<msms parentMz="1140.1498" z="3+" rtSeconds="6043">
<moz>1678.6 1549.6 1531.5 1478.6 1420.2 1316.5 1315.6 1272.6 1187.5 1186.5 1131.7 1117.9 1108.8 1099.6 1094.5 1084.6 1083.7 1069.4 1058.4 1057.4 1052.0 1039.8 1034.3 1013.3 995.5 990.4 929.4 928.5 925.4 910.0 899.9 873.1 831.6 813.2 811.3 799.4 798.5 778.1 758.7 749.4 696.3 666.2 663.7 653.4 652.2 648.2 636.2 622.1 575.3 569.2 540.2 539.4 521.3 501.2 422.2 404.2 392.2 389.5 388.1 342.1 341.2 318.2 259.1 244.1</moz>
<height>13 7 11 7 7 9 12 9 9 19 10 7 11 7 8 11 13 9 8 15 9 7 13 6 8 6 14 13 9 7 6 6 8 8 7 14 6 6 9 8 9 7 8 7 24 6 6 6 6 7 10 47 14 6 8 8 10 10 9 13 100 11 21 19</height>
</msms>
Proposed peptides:
1. GFISGGYDSEDYEEFDEYEEEEFLPTPPK 0.99
Theoretical neutral mass: 3417.4249 Da
Matched intensity: 52%
Organism: Filifactor alocis
Observed mass: 3417.428 Da
Interpreted peaks:
- 244.1: y2
- 341.2: y3
- 539.4: y5
- 652.2: y6
- 799.4: y7
- 928.5: y8
- 1057.4: y9
- 1186.5: y10
- 1315.6: y11
- 1478.6: y12
- 318.2: b3
- 1013.3: b10
- 1549.6: b14
- 521.3: y5-H2O
- 501.2: b6-H2O
- 995.5: b10-H2O
- 1531.5: b14-H2O
- 1678.6: b15-H2O
- 540.2: y5 M+1
- 653.4: y6 M+1
- 1058.4: y9 M+1
- 1187.5: y10 M+1
- 1316.5: y11 M+1

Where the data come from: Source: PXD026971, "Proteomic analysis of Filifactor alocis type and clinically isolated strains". Sampled organism(s): Filifactor alocis. The sample: material: cells; medium: fastidious anaerobe agar; time: 3 days; extract: tryptic digest (PreOmics iST). Enzyme: trypsin. Peptides were fragmented with HCD and the spectra were recorded on Orbitrap Fusion. Low-resolution MS/MS; allow 0.5 m/z on fragment masses.